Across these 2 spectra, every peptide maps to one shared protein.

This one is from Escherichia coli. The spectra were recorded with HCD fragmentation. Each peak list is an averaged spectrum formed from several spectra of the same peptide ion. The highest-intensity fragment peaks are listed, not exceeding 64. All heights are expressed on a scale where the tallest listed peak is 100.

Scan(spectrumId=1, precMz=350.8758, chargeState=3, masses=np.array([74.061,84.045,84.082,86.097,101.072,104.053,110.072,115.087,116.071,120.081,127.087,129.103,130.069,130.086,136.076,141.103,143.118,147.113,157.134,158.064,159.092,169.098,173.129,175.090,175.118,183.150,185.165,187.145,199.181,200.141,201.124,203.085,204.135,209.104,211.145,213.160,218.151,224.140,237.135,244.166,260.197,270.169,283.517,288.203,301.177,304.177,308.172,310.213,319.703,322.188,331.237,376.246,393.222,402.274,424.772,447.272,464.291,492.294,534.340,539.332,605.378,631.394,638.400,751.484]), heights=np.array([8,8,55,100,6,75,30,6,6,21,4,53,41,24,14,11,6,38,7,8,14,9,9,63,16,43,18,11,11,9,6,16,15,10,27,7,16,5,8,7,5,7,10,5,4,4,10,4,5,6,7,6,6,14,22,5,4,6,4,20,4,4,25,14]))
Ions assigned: 74.061 -> y1 2+, 84.082 -> imm. K-NH3, 86.097 -> imm. L/I, 104.053 -> imm. M, 110.072 -> imm. H, 129.103 -> y1-H2O, 130.086 -> y1-NH3, 141.103 -> internal AP-CO, 147.113 -> y1, 169.098 -> internal AP, 175.090 -> a2, 183.150 -> internal PL-CO, 185.165 -> internal LV-CO, 200.141 -> y2-H2O, 201.124 -> y2-NH3, 203.085 -> b2, 209.104 -> internal HA, 211.145 -> internal PL, 213.160 -> internal LV, 218.151 -> y2, 237.135 -> internal VH, 270.169 -> y5 2+, 283.517 -> y8 3+, 308.172 -> internal VHA, 310.213 -> internal PLV, 319.703 -> y6 2+, 322.188 -> internal HAL, 331.237 -> y3, 376.246 -> y7 2+, 393.222 -> internal HALA, 402.274 -> y4, 424.772 -> y8 2+, 447.272 -> internal PLVH, 539.332 -> y5, 631.394 -> internal PLVHAL, 638.400 -> y6, 751.484 -> y7
Peptide candidates:
- MAPLVHALAK: 99%

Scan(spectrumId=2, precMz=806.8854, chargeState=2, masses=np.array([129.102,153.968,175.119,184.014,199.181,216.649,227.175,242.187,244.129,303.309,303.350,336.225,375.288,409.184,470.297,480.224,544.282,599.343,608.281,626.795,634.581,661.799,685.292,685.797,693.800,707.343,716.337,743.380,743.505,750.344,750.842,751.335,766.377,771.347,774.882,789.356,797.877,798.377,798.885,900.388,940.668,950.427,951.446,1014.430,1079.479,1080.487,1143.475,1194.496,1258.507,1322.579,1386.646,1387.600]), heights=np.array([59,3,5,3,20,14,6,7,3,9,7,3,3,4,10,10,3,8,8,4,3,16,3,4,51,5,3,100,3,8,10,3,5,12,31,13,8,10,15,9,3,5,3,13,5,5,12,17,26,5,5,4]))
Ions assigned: 175.119 -> y1, 199.181 -> a2, 227.175 -> b2, 409.184 -> y3, 470.297 -> b4, 480.224 -> y4, 544.282 -> y5-CH4SO, 599.343 -> b5, 608.281 -> y5, 661.799 -> y11-CH4SO 2+, 685.292 -> y11-NH3 2+, 685.797 -> y11-NH3 2+ M+1, 693.800 -> y11 2+, 707.343 -> y6-CH4SO, 750.344 -> y12 2+, 750.842 -> y12 2+ M+1, 751.335 -> y12 2+ M+2, 771.347 -> y6, 774.882 -> parent-CH4SO 2+, 797.877 -> parent-H2O 2+, 798.377 -> parent-NH3 2+, 798.885 -> parent-NH3 2+ M+1, 900.388 -> y7, 950.427 -> y8-CH4SO, 1014.430 -> y8, 1079.479 -> y9-CH4SO, 1080.487 -> y9-CH4SO M+1, 1143.475 -> y9, 1194.496 -> y10-CH4SO, 1258.507 -> y10
Peptide candidates:
- LLKDENEYQAM(ox)SR: 99%

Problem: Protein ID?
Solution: UDP-N-acetylglucosamine 2-epimerase (wecB, P27828).

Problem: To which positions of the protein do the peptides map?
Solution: MAPLVHALAK (16-25), LLKDENEYQAMSR (339-351).

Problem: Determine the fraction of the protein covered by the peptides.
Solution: Coverage: 23 of 376 residues, 6%.